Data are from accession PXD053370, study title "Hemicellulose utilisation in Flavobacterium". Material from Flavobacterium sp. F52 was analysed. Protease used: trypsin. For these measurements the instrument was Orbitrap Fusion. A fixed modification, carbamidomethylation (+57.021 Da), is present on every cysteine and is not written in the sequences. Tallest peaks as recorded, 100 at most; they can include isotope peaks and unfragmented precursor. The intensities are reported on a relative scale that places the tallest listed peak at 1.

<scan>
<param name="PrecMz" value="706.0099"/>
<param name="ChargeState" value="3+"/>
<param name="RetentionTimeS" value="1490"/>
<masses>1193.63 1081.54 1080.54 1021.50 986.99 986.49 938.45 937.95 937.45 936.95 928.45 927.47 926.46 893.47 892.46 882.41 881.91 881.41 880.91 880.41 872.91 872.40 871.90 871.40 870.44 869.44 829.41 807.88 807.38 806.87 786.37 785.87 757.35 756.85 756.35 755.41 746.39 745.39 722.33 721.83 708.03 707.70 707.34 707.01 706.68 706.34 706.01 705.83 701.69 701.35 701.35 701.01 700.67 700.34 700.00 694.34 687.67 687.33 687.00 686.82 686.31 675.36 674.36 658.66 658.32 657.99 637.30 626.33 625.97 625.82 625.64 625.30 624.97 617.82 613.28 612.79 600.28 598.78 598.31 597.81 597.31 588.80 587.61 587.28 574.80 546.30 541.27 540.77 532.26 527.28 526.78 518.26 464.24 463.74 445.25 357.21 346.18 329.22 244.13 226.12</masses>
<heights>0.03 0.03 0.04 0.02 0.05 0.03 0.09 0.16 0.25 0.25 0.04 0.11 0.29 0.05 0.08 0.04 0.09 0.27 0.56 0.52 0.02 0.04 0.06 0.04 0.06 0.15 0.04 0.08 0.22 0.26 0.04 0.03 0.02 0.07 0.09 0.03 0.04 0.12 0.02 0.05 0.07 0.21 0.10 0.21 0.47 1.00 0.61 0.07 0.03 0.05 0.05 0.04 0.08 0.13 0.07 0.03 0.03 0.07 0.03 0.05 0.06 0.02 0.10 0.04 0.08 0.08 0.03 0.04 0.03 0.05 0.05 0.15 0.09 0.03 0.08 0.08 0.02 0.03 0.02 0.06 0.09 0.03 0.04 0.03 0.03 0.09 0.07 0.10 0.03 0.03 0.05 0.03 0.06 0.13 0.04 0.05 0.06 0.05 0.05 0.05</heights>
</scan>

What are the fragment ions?
346.18 [y3]; 445.25 [y4]; 546.30 [y5]; 674.36 [y6]; 745.39 [y7]; 892.46 [y8]; 1021.50 [y9]; 637.30 [y11^2]; 756.35 [y13^2]; 806.87 [y14^2]; 880.41 [y15^2]; 936.95 [y16^2]; 624.97 [y16^3]; 986.49 [y17^2]; 657.99 [y17^3]; 687.00 [y18^3]; 244.13 [b3]; 357.21 [b4]; 612.79 [b11^2]; 686.31 [b12^2]; 721.83 [b13^2]; 785.87 [b14^2]; 871.40 [y15-18^2]; 871.90 [y15-17^2]; 928.45 [y16-17^2]; 226.12 [b3-18]; 329.22 [a4]; 700.00 [p-18^3]; 700.34 [p-17^3]; 706.01 [p^3]; 613.28 [b11^2 iso1]; 625.30 [y16^3 iso1]; 625.64 [y16^3 iso2]; 625.97 [y16^3 iso3]; 658.32 [y17^3 iso1]; 658.66 [y17^3 iso2]; 675.36 [y6 iso1]; 686.82 [b12^2 iso1]; 687.33 [y18^3 iso1]; 687.67 [y18^3 iso2]; 700.67 [p-17^3 iso1]; 701.01 [p-17^3 iso2]; 706.34 [p^3 iso1]; 706.68 [p^3 iso2]; 707.01 [p^3 iso3]; 722.33 [b13^2 iso1]; 746.39 [y7 iso1]; 756.85 [y13^2 iso1]; 757.35 [y13^2 iso2]; 786.37 [b14^2 iso1]; 807.38 [y14^2 iso1]; 807.88 [y14^2 iso2]; 872.40 [y15-17^2 iso1]; 872.91 [y15-17^2 iso2]; 880.91 [y15^2 iso1]; 881.41 [y15^2 iso2]; 881.91 [y15^2 iso3]; 893.47 [y8 iso1]; 937.45 [y16^2 iso1]; 937.95 [y16^2 iso2]; 938.45 [y16^2 iso3]; 986.99 [y17^2 iso1]

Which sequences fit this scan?
GSVIFTTHDHEFAQTVGNR
Estimated confidence: 0.85
Other candidates: GSVLFTTHDHEFAQTVGNR - 0.15